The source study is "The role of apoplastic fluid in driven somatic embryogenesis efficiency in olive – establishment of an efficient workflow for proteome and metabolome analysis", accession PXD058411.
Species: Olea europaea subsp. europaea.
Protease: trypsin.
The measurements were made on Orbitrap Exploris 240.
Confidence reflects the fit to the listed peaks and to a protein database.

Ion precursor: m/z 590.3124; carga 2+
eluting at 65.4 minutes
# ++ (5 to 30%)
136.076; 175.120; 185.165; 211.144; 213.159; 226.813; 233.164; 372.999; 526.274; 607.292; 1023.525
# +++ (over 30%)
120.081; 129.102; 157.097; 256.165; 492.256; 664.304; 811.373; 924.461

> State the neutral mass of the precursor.
Subtract 1.00728 from the m/z and multiply the result by 2: 1178.610 Da.

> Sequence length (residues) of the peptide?
Residues: 11.

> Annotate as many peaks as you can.
175.120 → y1
492.256 → y4
664.304 → y6
811.373 → y7
924.461 → y8
1023.525 → y9
157.097 → b2
256.165 → b3
129.102 → a2
185.165 → internal VI-28
213.159 → internal VI
120.081 → immonium F
136.076 → immonium Y

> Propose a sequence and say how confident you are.
GVVIFGDGPYR
P(correct): 0.99
Lower-ranked matches: none in contention

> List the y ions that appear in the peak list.
y1, y4, y6, y7, y8 and y9.